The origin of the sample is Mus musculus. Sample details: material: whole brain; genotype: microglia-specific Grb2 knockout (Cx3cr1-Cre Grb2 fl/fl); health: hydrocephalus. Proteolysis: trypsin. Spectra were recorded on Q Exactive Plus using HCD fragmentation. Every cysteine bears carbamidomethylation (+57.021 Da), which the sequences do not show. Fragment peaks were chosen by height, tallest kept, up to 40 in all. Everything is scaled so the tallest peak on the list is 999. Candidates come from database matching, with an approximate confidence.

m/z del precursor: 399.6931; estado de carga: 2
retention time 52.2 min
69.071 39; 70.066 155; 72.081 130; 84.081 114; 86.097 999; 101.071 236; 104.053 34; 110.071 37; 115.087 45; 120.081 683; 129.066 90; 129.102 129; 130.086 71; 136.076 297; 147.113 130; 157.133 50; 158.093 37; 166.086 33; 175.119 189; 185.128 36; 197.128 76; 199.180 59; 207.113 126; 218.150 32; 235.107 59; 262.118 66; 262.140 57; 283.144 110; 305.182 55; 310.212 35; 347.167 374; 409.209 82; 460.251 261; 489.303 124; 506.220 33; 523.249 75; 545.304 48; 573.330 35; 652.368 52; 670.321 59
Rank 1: GAFNFDK
Match probability: 99%
PTMs: none
Monoisotopic mass: 797.3708 Da
Mass error: +1.1 ppm
Matched intensity: 33%
Source protein: Dipeptidyl peptidase 3 (Dpp3, Q99KK7)
Position in protein: 467-473
Organism: Mus musculus
Fragment matches:
| m/z | ion |
|---|---|
| 84.081 | imm K-NH3 |
| 101.071 | a2 |
| 120.081 | imm F |
| 129.066 | b2 |
| 129.102 | y1-H2O |
| 130.086 | y1-NH3 |
| 147.113 | y1 |
| 262.140 | y2 |
| 409.209 | y3 |
| 506.220 | y4-NH3 |
| 523.249 | y4 |
| 670.321 | y5 |